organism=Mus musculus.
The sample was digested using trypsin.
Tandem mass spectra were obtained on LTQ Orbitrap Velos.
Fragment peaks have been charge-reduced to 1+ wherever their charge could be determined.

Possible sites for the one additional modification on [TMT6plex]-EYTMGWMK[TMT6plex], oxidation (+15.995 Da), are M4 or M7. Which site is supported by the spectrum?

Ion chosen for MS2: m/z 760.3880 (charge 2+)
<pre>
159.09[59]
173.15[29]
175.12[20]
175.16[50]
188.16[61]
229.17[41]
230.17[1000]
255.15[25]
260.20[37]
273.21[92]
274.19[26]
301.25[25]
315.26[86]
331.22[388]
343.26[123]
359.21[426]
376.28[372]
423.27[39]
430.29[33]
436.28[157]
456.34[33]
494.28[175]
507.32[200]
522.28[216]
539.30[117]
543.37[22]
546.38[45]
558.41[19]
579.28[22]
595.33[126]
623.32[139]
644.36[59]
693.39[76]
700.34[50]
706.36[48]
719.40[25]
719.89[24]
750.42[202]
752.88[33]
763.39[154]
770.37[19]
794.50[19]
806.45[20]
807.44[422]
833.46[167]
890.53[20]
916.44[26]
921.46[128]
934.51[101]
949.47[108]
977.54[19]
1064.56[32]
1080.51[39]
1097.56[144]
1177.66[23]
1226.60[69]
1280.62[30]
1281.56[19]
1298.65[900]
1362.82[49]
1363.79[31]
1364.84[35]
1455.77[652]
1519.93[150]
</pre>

Agreement with y2 at 507.32, y3 at 693.39 and y4 at 750.42 is found for M4 but not for M7. The peptide is [TMT6plex]-EYTM[Oxidation]GWMK[TMT6plex]; the site is M4.

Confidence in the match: 99%
Fragment ions: imm. W (159.09); intact tag (230.17); a1 (331.22); b1 (359.21); y1 (376.28); a2 (494.28); y2 (507.32); b2 (522.28); a3 (595.33); b3 (623.32); y3 (693.39); b4-CH4SO (706.36); y4 (750.42); b5-CH4SO (763.39); b4 (770.37); y5-CH4SO (833.46); y6-CH4SO (934.51); b6-CH4SO (949.47); y7-CH4SO (1097.56)